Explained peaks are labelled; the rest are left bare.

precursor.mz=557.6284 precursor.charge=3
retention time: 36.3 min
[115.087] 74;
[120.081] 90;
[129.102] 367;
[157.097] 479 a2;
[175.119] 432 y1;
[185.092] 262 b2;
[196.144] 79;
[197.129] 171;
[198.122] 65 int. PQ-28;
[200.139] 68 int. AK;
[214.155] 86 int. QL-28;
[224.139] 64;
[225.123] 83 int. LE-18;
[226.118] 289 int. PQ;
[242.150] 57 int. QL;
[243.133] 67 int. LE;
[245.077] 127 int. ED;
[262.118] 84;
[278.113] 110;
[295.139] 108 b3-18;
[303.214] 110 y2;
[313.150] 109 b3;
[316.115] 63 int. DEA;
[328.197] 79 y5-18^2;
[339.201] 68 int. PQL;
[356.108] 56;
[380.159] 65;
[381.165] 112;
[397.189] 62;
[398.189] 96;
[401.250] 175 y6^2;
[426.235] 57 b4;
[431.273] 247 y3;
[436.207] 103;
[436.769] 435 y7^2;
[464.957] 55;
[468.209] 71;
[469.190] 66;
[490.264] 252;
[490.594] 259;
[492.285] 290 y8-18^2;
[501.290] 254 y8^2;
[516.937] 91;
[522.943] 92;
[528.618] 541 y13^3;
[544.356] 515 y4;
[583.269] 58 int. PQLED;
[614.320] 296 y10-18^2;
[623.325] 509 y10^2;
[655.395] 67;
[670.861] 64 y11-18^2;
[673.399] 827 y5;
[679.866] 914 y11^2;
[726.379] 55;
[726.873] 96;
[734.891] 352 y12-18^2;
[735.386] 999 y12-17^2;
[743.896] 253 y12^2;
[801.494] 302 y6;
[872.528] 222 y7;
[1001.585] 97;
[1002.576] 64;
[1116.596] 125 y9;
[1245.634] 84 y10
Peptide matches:
- SPQLEDEAKELQKR (prob. 99%)
Modifications: none
Molecular formula: C70H119N21O26
Monoisotopic mass: 1669.8635 Da
Precursor error: -0.1 ppm
Intensity explained: 78%
Source protein: Proenkephalin-A (PENK, P01210)
Observed mass: 1669.863 Da
Stretches of unproven order: none

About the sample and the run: The sample was prepared from Homo sapiens. The digestion used trypsin. Fragmentation method: HCD.